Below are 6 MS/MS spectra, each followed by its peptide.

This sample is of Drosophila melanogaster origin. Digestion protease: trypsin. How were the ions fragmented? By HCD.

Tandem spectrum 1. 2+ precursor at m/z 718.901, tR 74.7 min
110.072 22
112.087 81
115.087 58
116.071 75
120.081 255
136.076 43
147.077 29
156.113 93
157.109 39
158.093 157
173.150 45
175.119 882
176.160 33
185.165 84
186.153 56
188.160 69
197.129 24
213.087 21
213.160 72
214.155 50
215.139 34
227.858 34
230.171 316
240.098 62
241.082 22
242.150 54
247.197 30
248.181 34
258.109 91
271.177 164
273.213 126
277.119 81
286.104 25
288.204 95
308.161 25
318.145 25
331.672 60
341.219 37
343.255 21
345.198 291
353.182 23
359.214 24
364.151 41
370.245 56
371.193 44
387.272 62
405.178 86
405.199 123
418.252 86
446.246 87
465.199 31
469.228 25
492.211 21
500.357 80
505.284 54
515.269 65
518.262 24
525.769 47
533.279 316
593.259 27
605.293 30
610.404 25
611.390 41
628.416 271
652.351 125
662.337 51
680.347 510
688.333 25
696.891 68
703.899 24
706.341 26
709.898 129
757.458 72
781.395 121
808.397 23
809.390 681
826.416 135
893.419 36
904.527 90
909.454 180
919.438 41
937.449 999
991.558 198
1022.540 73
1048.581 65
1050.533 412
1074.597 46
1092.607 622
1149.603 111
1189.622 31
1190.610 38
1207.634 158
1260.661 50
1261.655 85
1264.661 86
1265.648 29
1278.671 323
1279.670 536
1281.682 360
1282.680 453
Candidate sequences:
  [TMT6plex]-DTSFEQLVLR	99%
Modifications: a TMT 6/10/11-plex tag on the N-terminus | Molecular formula: C61[13C]4H106N15[15N]O20 | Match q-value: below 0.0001 | Order not fixed by the main ion series: none
Peak assignments: immonium R-NH3 (112.087), immonium F (120.081), y1-H2O (157.109), y1-NH3 (158.093), y1 (175.119), int LV-CO (185.165), int LV (213.160), int QL-CO (214.155), cleaved tag (230.171), int EQ-H2O (240.098), int QL (242.150), int EQ (258.109), y2-NH3 (271.177), int FE (277.119), y2 (288.204), int QLV (341.219), b1 (345.198), int EQL-H2O (353.182), int SFE (364.151), y3-NH3 (370.245), int EQL (371.193), y3 (387.272), int FEQ (405.178), a2 (418.252), b2 (446.246), int TSFE (465.199), int SFEQ (492.211), y4 (500.357), a3 (505.284), b3-H2O (515.269), int FEQL (518.262), b3 (533.279), y5-NH3 (611.390), y5 (628.416), a4 (652.351), b4-H2O (662.337), b4 (680.347), precursor-H2O++ (709.898), y6 (757.458), a5 (781.395), b5 (809.390), y7 (904.527), a6 (909.454), b6-H2O (919.438), b6 (937.449), y8 (991.558), a7 (1022.540), b7 (1050.533), y9-H2O (1074.597), y9 (1092.607), b8 (1149.603)

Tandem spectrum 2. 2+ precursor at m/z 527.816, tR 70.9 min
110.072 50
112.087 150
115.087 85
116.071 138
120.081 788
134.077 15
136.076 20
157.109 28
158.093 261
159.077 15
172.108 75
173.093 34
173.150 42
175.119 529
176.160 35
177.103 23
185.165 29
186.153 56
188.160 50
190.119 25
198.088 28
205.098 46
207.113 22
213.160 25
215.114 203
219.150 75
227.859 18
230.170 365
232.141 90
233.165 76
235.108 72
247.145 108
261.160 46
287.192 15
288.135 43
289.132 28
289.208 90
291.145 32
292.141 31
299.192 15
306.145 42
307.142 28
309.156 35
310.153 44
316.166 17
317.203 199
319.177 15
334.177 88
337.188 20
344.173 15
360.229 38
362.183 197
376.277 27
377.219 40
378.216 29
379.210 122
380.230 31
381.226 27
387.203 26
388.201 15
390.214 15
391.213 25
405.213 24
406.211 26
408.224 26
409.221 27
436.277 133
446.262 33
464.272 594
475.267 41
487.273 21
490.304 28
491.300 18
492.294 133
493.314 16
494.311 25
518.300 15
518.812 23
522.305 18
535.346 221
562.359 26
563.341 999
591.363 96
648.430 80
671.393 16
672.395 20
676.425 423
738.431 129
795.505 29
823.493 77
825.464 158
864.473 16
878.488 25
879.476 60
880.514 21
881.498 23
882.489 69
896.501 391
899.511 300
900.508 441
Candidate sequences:
  [TMT6plex]-SFVIFGR	99%
Modifications: a TMT 6/10/11-plex tag on the N-terminus | Molecular formula: C48[13C]4H80N11[15N]O11 | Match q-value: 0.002 | Order not fixed by the main ion series: none
Peak assignments: immonium R-NH3 (112.087), immonium F (120.081), y1-H2O (157.109), y1-NH3 (158.093), y1 (175.119), int FG-CO (177.103), int VI-CO (185.165), int FG (205.098), int VI (213.160), y2-NH3 (215.114), int FV-CO (219.150), cleaved tag (230.170), y2 (232.141), int IF-CO (233.165), int FV (247.145), int IF (261.160), a1 (289.208), b1 (317.203), int FVI (360.229), y3-NH3 (362.183), y3 (379.210), a2 (436.277), b2-H2O (446.262), b2 (464.272), y4-NH3 (475.267), y4 (492.294), precursor-H2O++ (518.812), a3 (535.346), b3 (563.341), y5 (591.363), a4 (648.430), b4 (676.425), y6 (738.431), b5 (823.493), b6 (880.514)

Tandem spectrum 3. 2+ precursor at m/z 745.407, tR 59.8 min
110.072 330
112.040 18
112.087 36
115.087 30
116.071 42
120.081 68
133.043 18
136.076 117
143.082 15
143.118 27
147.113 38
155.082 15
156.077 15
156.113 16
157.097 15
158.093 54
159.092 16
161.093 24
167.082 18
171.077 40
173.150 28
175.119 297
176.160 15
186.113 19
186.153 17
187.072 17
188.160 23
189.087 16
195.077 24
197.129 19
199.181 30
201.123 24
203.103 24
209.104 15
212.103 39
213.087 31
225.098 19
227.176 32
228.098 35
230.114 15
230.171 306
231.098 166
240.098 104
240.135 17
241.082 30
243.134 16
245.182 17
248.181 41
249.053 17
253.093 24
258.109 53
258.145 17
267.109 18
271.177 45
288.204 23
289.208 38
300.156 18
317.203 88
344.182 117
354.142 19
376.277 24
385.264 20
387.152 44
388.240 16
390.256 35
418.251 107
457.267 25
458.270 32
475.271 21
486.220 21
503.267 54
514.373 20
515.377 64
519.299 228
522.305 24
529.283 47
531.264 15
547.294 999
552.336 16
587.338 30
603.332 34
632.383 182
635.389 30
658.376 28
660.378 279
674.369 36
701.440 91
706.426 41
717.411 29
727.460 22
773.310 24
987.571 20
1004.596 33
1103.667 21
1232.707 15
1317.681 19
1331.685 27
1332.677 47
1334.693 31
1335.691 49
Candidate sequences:
  [Acetyl]-SQEVEETLK[TMT6plex]R	90%
Modifications: acetylation on the N-terminus and a TMT 6/10/11-plex tag on K9 | Molecular formula: C60[13C]4H109N16[15N]O23 | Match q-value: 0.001 | Order not fixed by the main ion series: S1-Q2, E5-K9
Peak assignments: immonium R-NH3 (112.087), y1-NH3 (158.093), y1 (175.119), a2 (230.114), cleaved tag (230.171), b2-H2O (240.098), b2-NH3 (241.082), b2 (258.109), b3 (387.152), b4 (486.220), y7++ (552.336), y6-NH3 (987.571), y6 (1004.596), y7 (1103.667), y8 (1232.707)

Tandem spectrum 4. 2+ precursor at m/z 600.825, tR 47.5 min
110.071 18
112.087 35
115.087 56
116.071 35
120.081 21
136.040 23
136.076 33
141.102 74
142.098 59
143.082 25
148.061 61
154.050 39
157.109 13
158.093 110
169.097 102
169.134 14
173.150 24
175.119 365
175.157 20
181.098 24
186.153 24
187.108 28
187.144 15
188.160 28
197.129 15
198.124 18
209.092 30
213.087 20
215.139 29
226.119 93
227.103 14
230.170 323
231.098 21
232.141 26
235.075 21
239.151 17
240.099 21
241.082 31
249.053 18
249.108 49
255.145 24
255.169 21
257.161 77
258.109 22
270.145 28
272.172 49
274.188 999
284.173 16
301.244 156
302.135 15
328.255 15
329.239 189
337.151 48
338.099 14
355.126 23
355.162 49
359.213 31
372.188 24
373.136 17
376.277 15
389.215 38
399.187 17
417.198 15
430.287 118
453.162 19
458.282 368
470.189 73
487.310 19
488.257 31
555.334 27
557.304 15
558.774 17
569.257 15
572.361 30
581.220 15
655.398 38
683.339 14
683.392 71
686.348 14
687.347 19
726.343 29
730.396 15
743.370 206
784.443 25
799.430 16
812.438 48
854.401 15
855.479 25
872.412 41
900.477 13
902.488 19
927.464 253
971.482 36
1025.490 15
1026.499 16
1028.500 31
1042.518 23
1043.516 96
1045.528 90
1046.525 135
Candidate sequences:
  [TMT6plex]-VEPQEDVR	99%
Modifications: a TMT 6/10/11-plex tag on the N-terminus | Molecular formula: C48[13C]4H86N13[15N]O18 | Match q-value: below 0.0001 | Order not fixed by the main ion series: none
Peak assignments: immonium R-NH3 (112.087), y1-H2O (157.109), y1-NH3 (158.093), y1 (175.119), int PQ-CO (198.124), int EP-H2O (209.092), int PQ (226.119), int EP (227.103), cleaved tag (230.170), int QE-H2O (240.099), y2-NH3 (257.161), int QE (258.109), y2 (274.188), a1 (301.244), b1 (329.239), int EPQ-H2O (337.151), int QED-H2O (355.126), int EPQ (355.162), y6++ (372.188), int QED (373.136), y3 (389.215), a2 (430.287), b2 (458.282), int PQED (470.189), b3 (555.334), int PQEDV (569.257), a4 (655.398), b4 (683.392), y6-NH3 (726.343), y6 (743.370), a5 (784.443), b5 (812.438), y7-H2O (854.401), y7 (872.412), b6 (927.464)

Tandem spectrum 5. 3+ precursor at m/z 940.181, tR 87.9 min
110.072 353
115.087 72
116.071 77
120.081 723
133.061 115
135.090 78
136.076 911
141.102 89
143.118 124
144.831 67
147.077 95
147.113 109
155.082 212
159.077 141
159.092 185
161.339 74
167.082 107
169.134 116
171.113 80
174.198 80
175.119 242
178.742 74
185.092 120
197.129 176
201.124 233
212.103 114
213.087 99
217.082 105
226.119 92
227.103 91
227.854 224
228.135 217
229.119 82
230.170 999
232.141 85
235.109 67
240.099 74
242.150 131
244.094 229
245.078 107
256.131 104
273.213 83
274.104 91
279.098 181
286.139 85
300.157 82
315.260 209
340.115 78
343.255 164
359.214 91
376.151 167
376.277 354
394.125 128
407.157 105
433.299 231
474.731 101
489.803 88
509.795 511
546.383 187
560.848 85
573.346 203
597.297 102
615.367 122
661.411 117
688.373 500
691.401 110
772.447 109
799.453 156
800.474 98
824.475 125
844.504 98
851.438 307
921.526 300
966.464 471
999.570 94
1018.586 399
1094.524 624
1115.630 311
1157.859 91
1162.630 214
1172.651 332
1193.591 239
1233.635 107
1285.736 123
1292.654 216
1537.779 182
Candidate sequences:
  [TMT6plex]-ETLDYDQVVQLIGPPPYDLGK[TMT6plex]	99%
Modifications: a TMT 6/10/11-plex tag on the N-terminus and a TMT 6/10/11-plex tag on K21 | Molecular formula: C124[13C]8H206N26[15N]2O39 | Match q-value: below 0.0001 | Order not fixed by the main ion series: T2-L3, Q10-L11
Peak assignments: immonium Y (136.076), int IG-CO (143.118), int GP (155.082), int IG (171.113), int LD-CO (201.124), int QV (228.135), int LD (229.119), cleaved tag (230.170), int QL (242.150), int DQ (244.094), int DY (279.098), int DLG (286.139), b1 (359.214), int PYD (376.151), y1 (376.277), int DYD (394.125), int YDQ (407.157), y2 (433.299), y7++ (509.795), y3 (546.383), b3 (573.346), y4 (661.411), b4 (688.373), y11-NH3++ (691.401), y5 (824.475), b5 (851.438), y6 (921.526), b6 (966.464), y7 (1018.586), b7 (1094.524), y8 (1115.630), y9 (1172.651), b8 (1193.591), y10 (1285.736), b9 (1292.654)

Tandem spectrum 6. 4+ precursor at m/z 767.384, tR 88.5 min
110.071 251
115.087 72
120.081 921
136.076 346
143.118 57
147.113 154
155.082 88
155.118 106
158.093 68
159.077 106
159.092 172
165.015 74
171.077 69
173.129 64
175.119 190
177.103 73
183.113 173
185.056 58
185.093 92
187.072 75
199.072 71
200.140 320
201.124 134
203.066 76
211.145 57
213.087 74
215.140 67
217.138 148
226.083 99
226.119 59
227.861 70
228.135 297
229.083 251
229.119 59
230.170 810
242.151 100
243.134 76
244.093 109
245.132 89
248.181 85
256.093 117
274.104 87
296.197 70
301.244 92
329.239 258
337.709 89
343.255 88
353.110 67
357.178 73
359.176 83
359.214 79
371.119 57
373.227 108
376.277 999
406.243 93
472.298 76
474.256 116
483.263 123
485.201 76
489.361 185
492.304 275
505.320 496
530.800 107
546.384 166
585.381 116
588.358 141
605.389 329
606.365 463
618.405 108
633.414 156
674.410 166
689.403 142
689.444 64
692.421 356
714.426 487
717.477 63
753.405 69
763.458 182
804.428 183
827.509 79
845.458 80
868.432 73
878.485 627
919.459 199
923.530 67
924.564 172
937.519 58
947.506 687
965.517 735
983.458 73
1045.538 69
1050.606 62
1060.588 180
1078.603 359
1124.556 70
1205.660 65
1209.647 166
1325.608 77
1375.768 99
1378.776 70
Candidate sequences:
  [TMT6plex]-VYLSADSLMLNIQDSGFDDM[Oxidation]TEK[TMT6plex]	99%
Modifications: a TMT 6/10/11-plex tag on the N-terminus, oxidation on M20 and a TMT 6/10/11-plex tag on K23 | Molecular formula: C127[13C]8H214N28[15N]2O46S2 | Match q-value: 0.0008 | Order not fixed by the main ion series: L10-F17
Peak assignments: immonium F (120.081), immonium Y (136.076), int SA (159.077), int LS-CO (173.129), int LS-H2O (183.113), int DS-H2O (185.056), int AD (187.072), int LN-CO (200.140), int LS (201.124), int DS (203.066), int LM-CO (217.138), int LN (228.135), cleaved tag (230.170), int IQ (242.151), int QD (244.093), int LM (245.132), int SAD-H2O (256.093), int SAD (274.104), a1 (301.244), b1 (329.239), int IQD (357.178), int MLN (359.176), y1 (376.277), b2 (492.304), y2 (505.320), y3-H2O (588.358), b3 (605.389), y3 (606.365), b4-H2O (674.410), y4-CH4SO (689.403), b4 (692.421), y4 (753.405), b5 (763.458), y5-CH4SO (804.428), y5 (868.432), b6 (878.485), y6-CH4SO (919.459), a7 (937.519), b7-H2O (947.506), b7 (965.517), y6 (983.458), a8 (1050.606), b8-H2O (1060.588), b8 (1078.603), b9 (1209.647), y10-CH4SO (1325.608)